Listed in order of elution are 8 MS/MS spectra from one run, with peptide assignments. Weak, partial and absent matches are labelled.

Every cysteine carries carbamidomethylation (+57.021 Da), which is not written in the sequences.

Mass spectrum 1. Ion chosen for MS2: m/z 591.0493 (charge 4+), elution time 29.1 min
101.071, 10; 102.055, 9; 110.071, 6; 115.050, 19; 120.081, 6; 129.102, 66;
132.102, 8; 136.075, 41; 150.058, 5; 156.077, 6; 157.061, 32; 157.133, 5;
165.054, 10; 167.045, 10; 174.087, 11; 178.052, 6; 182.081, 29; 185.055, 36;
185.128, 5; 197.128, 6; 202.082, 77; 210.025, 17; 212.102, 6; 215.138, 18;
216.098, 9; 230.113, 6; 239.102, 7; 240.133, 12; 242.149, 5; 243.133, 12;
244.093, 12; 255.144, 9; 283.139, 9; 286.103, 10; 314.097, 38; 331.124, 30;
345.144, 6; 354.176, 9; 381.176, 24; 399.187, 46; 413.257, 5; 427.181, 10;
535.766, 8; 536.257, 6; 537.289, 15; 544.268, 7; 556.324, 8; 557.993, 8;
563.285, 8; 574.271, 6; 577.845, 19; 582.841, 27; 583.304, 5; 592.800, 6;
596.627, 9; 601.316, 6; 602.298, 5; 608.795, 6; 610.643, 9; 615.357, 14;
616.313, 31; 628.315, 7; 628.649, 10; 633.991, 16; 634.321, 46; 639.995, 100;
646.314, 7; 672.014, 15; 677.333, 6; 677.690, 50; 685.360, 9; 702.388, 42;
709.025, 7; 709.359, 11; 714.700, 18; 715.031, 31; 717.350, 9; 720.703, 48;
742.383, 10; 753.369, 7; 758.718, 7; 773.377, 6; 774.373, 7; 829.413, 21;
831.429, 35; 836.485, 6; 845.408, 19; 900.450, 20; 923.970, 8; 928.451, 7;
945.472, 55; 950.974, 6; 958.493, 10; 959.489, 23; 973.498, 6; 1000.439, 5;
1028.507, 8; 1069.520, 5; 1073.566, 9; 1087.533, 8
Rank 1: SNELATERSTAQKNESARQQL
Assignment confidence: 99%
Alternatives: none in contention
Theoretical neutral mass: 2360.1680 Da
Precursor error: +0.0 ppm
Share of listed intensity explained: 47%
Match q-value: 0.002
Order not fixed by the main ion series: T6-A11, A17-Q20
Annotation: 132.102 y1, 615.357 y5, 702.388 y6, 831.429 y7, 945.472 y8, 1073.566 y9, 537.289 y9^2, 601.316 y10^2, 923.970 y16^2, 616.313 y16^3, 959.489 y17^2, 639.995 y17^3, 677.690 y18^3, 720.703 y19^3, 758.718 y20^3, 202.082 b2, 331.124 b3, 242.149 y2-18, 243.133 y2-17, 685.360 y6-17, 928.451 y8-17, 592.800 y10-17^2, 628.315 y11-17^2, 950.974 y17-17^2, 185.055 b2-17, 314.097 b3-17, 427.181 b4-17, 536.257 b10-18^2, 174.087 a2, 157.133 internal-LA-28, 185.128 internal-LA, 216.098 internal-NE-28, 244.093 internal-NE, 101.071 imm(Q), 102.055 imm(E)

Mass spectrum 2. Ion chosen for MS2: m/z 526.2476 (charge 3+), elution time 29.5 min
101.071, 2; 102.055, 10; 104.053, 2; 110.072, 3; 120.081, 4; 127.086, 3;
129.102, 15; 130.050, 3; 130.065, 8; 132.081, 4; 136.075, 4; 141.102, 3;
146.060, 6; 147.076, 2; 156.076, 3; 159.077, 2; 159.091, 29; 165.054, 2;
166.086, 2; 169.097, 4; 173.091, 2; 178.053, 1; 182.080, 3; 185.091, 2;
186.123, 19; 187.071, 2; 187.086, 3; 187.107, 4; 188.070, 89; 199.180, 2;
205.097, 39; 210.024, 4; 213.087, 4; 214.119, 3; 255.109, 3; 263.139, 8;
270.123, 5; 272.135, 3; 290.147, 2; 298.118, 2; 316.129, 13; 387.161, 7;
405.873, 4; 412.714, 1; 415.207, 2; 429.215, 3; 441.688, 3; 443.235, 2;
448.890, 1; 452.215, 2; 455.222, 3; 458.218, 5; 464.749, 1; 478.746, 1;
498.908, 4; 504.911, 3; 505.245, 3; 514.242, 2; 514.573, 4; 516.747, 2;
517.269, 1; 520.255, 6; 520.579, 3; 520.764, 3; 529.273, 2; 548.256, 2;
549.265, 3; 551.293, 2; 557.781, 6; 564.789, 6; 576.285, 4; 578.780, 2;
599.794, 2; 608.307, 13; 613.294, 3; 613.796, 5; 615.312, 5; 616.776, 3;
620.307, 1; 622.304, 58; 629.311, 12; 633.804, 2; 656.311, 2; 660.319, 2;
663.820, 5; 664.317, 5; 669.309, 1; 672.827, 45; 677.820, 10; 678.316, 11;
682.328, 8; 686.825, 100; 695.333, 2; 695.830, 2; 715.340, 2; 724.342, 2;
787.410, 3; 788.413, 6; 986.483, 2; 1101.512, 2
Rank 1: DRDGKERVTGEEW
Assignment confidence: 98%
Alternatives: none in contention
Theoretical neutral mass: 1575.7277 Da
Precursor error: -4.3 ppm
Share of listed intensity explained: 46%
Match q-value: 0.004
Order not fixed by the main ion series: D1-R2, G4-R7
Annotation: 205.097 y1, 272.135 b2, 387.161 b3, 429.215 b7^2, 478.746 b8^2, 529.273 b9^2, 557.781 b10^2, 622.304 b11^2, 686.825 b12^2, 187.086 y1-18, 316.129 y2-18, 255.109 b2-17, 549.265 b10-17^2, 613.294 b11-18^2, 613.796 b11-17^2, 677.820 b12-18^2, 678.316 b12-17^2, 520.579 parent-17^3, 159.077 internal-TG, 186.123 internal-GK, 187.071 internal-GE, 102.055 imm(E), 159.091 imm(W)

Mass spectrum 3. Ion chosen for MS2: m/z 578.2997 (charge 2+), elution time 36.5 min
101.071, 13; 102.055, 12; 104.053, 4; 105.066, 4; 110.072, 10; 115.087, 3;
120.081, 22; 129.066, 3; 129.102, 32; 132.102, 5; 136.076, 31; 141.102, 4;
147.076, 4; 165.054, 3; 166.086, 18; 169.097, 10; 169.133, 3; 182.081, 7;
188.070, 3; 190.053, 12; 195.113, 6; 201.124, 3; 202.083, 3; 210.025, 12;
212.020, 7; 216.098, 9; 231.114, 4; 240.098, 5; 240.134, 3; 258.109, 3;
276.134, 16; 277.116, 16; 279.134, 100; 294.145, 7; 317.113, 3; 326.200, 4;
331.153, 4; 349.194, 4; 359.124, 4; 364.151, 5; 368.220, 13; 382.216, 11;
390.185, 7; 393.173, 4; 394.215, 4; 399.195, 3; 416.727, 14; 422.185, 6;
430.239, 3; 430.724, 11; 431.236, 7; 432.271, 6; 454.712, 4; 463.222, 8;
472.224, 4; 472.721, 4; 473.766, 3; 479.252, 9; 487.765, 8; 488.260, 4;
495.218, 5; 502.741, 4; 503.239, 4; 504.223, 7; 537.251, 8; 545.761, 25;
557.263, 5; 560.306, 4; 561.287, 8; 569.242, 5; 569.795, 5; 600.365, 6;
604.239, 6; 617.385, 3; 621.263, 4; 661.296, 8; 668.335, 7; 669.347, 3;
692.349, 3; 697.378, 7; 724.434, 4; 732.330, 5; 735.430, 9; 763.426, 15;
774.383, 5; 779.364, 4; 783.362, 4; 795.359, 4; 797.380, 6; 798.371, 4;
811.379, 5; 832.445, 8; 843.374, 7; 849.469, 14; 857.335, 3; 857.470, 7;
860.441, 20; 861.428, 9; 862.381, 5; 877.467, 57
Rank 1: RFKPAYNPY
Assignment confidence: 85%
Alternatives: something else - 15%
Theoretical neutral mass: 1154.5873 Da
Precursor error: -2.1 ppm
Share of listed intensity explained: 37%
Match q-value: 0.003
Order not fixed by the main ion series: R1-K3, P4-A5
Annotation: 182.081 y1, 279.134 y2, 393.173 y3, 432.271 b3, 600.365 b5, 763.426 b6, 382.216 b6^2, 877.467 b7, 487.765 b8^2, 860.441 b7-17, 430.724 b7-17^2, 479.252 b8-17^2, 735.430 a6, 849.469 a7, 120.081 imm(F), 136.076 imm(Y)

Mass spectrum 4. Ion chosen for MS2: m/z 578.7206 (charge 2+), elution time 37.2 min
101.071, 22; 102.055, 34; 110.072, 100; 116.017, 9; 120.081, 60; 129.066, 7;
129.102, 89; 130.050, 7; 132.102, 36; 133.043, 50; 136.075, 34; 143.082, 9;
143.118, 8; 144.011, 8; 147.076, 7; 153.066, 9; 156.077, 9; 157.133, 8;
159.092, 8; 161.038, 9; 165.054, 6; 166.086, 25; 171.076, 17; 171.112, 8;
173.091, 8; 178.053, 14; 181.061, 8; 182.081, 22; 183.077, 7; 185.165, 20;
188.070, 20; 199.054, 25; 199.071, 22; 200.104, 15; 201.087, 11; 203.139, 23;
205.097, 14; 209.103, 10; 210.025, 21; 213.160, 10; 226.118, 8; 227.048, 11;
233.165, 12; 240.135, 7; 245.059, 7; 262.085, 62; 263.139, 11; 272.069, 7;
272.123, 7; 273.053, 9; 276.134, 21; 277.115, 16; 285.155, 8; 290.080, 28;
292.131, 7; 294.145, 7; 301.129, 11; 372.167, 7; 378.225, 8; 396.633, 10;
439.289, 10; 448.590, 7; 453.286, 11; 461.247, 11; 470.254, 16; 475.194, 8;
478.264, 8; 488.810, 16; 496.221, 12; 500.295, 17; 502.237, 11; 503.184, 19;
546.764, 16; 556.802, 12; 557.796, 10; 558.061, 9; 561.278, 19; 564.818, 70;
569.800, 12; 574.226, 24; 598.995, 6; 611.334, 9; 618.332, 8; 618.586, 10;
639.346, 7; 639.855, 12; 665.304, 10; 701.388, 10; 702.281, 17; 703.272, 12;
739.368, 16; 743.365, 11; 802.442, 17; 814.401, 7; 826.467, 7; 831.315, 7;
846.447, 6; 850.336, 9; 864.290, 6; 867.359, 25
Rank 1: CESDYHAQF
Assignment confidence: 95%
Alternatives: none in contention
Theoretical neutral mass: 1155.4291 Da
Precursor error: -2.1 ppm
Share of listed intensity explained: 34%
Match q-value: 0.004
Order not fixed by the main ion series: C1-E2, S3-D4
Annotation: 166.086 y1, 294.145 y2, 502.237 y4, 665.304 y5, 867.359 y7, 290.080 b2, 396.633 b6^2, 276.134 y2-18, 277.115 y2-17, 850.336 y7-17, 272.069 b2-18, 133.043 a1, 262.085 a2, 372.167 internal-YHA, 503.184 internal-SDYH, 101.071 imm(Q), 102.055 imm(E), 110.072 imm(H), 120.081 imm(F), 136.075 imm(Y)

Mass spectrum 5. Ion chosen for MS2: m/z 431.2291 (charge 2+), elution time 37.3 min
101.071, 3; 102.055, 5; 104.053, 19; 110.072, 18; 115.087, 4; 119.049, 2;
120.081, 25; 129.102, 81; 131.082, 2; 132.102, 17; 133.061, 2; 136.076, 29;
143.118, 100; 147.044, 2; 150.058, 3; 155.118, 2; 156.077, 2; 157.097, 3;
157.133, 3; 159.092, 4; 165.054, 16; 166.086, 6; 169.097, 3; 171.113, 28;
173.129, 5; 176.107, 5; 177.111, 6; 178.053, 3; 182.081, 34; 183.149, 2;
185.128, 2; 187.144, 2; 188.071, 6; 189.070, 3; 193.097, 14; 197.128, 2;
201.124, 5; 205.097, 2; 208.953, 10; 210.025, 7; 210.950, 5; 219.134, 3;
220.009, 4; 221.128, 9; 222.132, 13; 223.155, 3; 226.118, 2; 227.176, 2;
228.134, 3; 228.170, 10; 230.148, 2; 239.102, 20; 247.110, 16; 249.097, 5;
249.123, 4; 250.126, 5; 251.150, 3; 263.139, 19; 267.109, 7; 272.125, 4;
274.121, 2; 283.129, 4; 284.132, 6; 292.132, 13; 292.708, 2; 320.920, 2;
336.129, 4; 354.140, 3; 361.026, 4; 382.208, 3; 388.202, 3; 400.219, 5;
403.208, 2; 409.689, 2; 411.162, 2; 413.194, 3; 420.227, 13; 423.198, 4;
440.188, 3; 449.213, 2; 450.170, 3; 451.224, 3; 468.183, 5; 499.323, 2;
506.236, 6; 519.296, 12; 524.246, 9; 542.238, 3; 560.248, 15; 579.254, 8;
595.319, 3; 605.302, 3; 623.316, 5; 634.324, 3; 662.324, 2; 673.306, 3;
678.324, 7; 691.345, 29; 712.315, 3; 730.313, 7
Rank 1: AVGDVKCL
Assignment confidence: 98%
Alternatives: none in contention
Theoretical neutral mass: 860.4426 Da
Precursor error: +1.2 ppm
Share of listed intensity explained: 28%
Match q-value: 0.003
Order not fixed by the main ion series: A1-V2
Annotation: 132.102 y1, 292.132 y2, 420.227 y3, 519.296 y4, 634.324 y5, 691.345 y6, 171.113 b2, 228.134 b3, 274.121 y2-18, 143.118 a2, 272.125 internal-VGD, 388.202 internal-VKC, 400.219 internal-GDVK

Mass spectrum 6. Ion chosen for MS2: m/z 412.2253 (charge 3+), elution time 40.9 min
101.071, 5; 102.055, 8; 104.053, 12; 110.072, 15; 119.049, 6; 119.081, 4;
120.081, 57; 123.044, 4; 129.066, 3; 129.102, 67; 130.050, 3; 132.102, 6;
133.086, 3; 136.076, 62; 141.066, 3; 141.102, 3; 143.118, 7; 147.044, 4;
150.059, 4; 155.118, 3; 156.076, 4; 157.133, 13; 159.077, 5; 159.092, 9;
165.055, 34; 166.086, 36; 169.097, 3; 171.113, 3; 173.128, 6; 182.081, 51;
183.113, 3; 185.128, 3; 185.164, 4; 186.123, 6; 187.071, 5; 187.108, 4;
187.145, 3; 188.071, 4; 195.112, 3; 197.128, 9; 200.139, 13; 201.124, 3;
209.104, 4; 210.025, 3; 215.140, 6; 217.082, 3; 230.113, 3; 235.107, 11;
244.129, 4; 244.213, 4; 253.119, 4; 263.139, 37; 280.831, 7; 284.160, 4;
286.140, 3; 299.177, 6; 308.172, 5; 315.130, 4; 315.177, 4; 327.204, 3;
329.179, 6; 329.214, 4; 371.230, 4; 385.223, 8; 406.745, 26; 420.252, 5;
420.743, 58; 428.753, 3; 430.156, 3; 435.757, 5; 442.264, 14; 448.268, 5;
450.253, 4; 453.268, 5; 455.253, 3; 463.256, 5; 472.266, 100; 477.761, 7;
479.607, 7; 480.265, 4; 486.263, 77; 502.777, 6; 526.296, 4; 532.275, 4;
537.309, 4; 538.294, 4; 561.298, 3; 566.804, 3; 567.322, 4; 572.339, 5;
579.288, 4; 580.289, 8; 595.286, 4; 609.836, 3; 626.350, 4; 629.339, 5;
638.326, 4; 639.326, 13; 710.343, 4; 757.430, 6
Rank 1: no peptide assigned

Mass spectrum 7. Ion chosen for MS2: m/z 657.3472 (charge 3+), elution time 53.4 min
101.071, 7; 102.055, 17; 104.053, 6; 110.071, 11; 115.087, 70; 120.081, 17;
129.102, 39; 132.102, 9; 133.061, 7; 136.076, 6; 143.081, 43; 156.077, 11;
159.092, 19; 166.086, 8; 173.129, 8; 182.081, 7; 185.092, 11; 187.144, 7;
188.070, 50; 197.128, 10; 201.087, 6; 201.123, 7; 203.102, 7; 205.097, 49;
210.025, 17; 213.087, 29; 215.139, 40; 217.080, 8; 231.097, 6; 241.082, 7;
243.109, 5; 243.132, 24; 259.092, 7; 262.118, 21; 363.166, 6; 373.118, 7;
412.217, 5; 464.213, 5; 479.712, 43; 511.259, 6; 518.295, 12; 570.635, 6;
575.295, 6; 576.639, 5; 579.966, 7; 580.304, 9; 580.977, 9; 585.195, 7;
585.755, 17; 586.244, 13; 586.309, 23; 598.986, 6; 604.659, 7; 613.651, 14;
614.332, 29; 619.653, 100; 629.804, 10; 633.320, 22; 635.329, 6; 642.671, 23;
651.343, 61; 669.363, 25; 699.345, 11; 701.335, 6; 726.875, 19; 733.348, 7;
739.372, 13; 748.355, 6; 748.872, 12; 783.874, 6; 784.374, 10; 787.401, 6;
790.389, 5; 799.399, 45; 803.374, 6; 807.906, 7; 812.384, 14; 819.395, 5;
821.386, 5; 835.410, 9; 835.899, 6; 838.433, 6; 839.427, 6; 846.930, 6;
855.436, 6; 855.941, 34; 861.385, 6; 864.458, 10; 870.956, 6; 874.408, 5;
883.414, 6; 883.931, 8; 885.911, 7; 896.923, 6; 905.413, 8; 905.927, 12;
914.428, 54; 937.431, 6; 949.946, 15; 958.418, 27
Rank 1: ELITVRPQREDDRETL
Assignment confidence: 90%
Alternatives: none in contention
Theoretical neutral mass: 1969.0229 Da
Precursor error: -1.6 ppm
Share of listed intensity explained: 27%
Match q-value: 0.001
Order not fixed by the main ion series: T4-R6, P7-E10, R13-T15
Annotation: 132.102 y1, 518.295 y4, 633.320 y5, 748.355 y6, 629.804 y10^2, 807.906 y13^2, 864.458 y14^2, 576.639 y14^3, 614.332 y15^3, 243.132 b2, 669.363 b11^2, 726.875 b12^2, 699.345 y11-17^2, 748.872 y12-17^2, 799.399 y13-17^2, 855.436 y14-18^2, 855.941 y14-17^2, 102.055 a1, 215.139 a2, 651.343 parent-18^3, 511.259 internal-PQRE, 101.071 imm(Q)

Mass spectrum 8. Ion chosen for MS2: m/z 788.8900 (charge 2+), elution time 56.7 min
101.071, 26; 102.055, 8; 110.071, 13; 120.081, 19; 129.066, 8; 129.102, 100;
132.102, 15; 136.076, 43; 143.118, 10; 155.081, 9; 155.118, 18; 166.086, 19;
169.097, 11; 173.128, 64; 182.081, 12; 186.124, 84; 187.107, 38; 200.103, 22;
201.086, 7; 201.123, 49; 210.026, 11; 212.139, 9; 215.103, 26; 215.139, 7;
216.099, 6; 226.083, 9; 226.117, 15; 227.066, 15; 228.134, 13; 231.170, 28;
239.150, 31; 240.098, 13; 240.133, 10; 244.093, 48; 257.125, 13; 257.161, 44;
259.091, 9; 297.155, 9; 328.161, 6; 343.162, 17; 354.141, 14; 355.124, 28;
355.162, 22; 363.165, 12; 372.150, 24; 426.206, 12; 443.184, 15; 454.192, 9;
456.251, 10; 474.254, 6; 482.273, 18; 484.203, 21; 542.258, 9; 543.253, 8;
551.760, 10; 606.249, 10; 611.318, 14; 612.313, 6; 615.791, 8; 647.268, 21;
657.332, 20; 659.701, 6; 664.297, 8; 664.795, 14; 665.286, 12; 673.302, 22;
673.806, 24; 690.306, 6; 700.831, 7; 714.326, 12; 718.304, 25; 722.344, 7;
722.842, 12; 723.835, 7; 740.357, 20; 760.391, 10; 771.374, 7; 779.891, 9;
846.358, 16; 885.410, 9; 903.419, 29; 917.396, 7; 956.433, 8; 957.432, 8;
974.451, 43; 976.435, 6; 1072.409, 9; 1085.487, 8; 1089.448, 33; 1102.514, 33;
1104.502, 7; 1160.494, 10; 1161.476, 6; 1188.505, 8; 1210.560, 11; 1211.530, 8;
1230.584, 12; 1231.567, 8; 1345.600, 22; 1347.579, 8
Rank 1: none found
Seems to contain ions of: GKAPGAEEYAQQDVL, charge 2, m/z 788.39; its peaks: 132.102 y1, 186.124 b2, 231.170 y2, 257.161 b3, 474.254 y4, 482.273 b6, 611.318 b7, 740.357 b8, 903.419 b9, 974.451 b10, 1102.514 b11, 1345.600 b13

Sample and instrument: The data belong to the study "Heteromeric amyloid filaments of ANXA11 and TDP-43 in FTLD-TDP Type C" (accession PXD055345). The sample was prepared from Homo sapiens. The sample: material: prefrontal cortex, sarkosyl-insoluble filament extract; clinical group: FTLD-TDP type C; extract: sarkosyl-insoluble, chymotrypsin digest; fraction: 1. Digest: chymotrypsin. Acquisition: HCD on Q Exactive Plus.